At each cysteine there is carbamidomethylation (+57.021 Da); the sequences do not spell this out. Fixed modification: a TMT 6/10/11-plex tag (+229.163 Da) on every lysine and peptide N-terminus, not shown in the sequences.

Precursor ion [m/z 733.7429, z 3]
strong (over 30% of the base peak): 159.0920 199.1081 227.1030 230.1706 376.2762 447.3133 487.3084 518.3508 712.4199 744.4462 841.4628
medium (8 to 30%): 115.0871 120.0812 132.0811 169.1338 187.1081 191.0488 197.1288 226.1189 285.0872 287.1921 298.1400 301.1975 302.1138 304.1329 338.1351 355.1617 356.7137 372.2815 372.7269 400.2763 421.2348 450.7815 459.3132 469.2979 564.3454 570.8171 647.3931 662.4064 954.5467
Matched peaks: y1 +K 376.2762, y2 +A 447.3133, y3 +A 518.3508, y4 +E 647.3931, y5 +P 744.4462, y5(2+) 372.7269, b1 +G 287.1921, b2 +L 400.2763, b3 +S 487.3084, b5 +PQ 712.4199, b6 +E 841.4628, b7 +L 954.5467, b3-H2O 469.2979, a2 372.2815, a3 459.3132, int. TP 199.1081, int. PQ 226.1189, int. PE 227.1030, int. PEA 298.1400, int. WD 302.1138, int. PQE 355.1617, Imm-W 159.0920, cleaved tag 230.1706
What it could be:
1. GLSPQELWDVTPEAAK	99%
Elemental formula: C94[13C]8H161N21[15N]2O30
Monoisotopic mass: 2198.1989 Da
Explained intensity: 80%
Bonds covered: 11 of 15
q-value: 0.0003
Precursor neutral mass: 2198.207 Da
Residues whose order the peaks leave open: P4-Q5, W8-T11

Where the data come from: The sample material stems from Emiliania huxleyi. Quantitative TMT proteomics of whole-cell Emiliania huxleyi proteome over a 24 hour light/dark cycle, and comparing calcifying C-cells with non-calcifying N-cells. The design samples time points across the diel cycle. The peptides come from proteins digested with trypsin. Instrument = Q Exactive HF; fragmentation = HCD.